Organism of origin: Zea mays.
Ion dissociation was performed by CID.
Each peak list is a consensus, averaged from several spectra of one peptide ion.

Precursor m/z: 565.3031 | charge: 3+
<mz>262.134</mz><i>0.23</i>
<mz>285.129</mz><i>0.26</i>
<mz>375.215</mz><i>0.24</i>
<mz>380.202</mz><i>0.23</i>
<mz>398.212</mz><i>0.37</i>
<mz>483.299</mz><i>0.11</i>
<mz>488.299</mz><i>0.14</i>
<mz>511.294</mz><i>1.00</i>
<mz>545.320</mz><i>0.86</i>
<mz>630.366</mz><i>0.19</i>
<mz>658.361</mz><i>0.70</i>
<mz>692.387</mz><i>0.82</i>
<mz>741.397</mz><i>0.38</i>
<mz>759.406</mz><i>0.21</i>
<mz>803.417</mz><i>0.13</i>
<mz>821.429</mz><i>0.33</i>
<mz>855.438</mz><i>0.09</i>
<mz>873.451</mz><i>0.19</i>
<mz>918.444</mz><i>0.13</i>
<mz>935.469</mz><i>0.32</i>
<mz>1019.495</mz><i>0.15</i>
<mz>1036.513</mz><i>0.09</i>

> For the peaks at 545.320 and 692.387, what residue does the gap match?
The difference is 147.067, which corresponds to phenylalanine (F), residue mass 147.068.

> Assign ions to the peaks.
511.294 [b4], 545.320 [y5], 692.387 [y6], 658.361 [b5], 741.397 [b6-H2O], 398.212 [b3], 821.429 [y7], 935.469 [y8], 285.129 [b2], 375.215 [y3], 380.202 [b6(2+)], 262.134 [y2], 759.406 [b6], 630.366 [a5], 873.451 [b7], 1019.495 [y9-NH3], 488.299 [y4], 803.417 [y7-H2O], 918.444 [y8-NH3], 483.299 [a4], 855.438 [b7-H2O], 1036.513 [y9]

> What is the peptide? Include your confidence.
#1 HFILFTNEFGLIDK - 99%

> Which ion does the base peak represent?
The ion b4 gives the peak at m/z 511.294; it corresponds to the first 4 residues (HFIL), charge 1+.

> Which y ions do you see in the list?
y2, y3, y4, y5, y6, y7, y8 and y9.

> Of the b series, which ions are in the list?
b2, b3, b4, b5, b6 and b7.

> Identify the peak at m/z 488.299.
Peak at m/z 488.299, assigned y4: the last 4 residues (LIDK), charge 1+.